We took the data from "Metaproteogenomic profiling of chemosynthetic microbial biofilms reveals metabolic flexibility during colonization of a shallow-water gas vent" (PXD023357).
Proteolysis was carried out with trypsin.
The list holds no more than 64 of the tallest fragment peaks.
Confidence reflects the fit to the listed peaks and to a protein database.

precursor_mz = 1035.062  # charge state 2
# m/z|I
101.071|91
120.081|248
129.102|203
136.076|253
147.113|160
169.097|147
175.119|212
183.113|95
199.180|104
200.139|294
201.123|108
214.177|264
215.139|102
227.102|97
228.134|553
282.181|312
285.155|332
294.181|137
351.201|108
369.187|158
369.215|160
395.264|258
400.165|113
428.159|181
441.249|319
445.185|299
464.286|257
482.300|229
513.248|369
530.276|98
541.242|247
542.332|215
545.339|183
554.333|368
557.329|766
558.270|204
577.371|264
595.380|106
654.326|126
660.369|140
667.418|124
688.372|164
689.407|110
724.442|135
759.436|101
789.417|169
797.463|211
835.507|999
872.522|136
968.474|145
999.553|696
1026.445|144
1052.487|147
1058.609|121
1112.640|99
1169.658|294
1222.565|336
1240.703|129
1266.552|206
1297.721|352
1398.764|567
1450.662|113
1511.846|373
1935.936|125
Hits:
* AGANMIITGAGLPLTMPE[Methyl]AVK (0.85)
Mods: methylation on E18 | Elemental formula: C91H157N23O27S2 | Monoisotopic mass: 2068.1061 Da
Marked peaks: 101.071 a2+ | 129.102 y1-H2O+ | 147.113 y1+ | 428.159 b5-NH3+ | 445.185 b5+ | 530.276 a6+ | 541.242 b6-NH3+ | 557.329 y5+ | 558.270 b6+ | 654.326 b7-NH3+ | 688.372 y6+ | 789.417 y7+ | 999.553 y9+ | 1112.640 y10+ | 1169.658 y11+ | 1240.703 y12+ | 1297.721 y13+ | 1398.764 y14+ | 1511.846 y15+